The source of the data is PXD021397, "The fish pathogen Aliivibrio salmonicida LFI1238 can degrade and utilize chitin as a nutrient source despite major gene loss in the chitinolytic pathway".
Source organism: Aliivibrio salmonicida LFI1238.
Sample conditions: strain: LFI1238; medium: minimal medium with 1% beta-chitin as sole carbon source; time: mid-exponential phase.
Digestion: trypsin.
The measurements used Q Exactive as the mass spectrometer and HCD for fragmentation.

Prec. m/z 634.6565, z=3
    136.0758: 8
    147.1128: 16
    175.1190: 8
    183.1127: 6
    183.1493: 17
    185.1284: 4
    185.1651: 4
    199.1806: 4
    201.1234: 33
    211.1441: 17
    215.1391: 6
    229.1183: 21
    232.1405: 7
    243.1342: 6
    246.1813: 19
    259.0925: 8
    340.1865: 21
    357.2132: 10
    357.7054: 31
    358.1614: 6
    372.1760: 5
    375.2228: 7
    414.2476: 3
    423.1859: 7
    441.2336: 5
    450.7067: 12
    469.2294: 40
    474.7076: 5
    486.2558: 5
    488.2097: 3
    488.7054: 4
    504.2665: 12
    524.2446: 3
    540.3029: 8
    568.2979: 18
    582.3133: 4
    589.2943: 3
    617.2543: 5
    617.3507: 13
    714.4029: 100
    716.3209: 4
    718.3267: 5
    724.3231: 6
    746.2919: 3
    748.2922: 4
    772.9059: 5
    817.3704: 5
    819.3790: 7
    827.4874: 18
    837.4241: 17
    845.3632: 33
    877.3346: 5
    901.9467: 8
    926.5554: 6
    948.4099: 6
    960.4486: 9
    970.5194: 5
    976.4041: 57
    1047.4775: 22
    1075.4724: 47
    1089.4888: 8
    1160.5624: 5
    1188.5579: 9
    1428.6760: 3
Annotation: 714.40 y6+, 976.40 b8+, 1075.47 b9+, 469.23 int. PLEE, 201.12 a2+, 845.36 b7+, 357.71 y6++, 1047.48 a9+, 229.12 b2+, 340.19 int. PLE, 246.18 y2+, 827.49 y7+, 568.30 int. PLEEV, 183.15 int. LP-CO, 837.42 y14++, 211.14 int. LP, 147.11 y1+, 617.35 y5+, 504.27 y4+, 357.21 y3-H2O+, 1188.56 b10+, 259.09 int. EE, 901.95 y15++, 375.22 y3+, 423.19 b7++, 358.16 b3+, 243.13 int. LE, 926.56 y8+, 948.41 a8+, 215.14 int. LE-CO, 1160.56 a10+, 772.91 y13++, 486.26 y4-H2O+, 372.18 int. LEE, 817.37 a7+, 488.71 b8++, 716.32 b6+, 488.21 int. ESRD, 414.25 y7++
Top hit: VEESRDEMVLPLEEVK (0.99)
Modified residues: none; Molecular formula: C81H136N20O30S; Calculated monoisotopic mass: 1900.9452 Da; Matched intensity: 83%; Backbone bonds with an ion: 13 of 15; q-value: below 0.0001; From protein: Periplasmic chaperone PpiD (VSAL_I0823, B6EHK8); Protein's organism: Aliivibrio salmonicida; Stretches of unproven order: S4-D6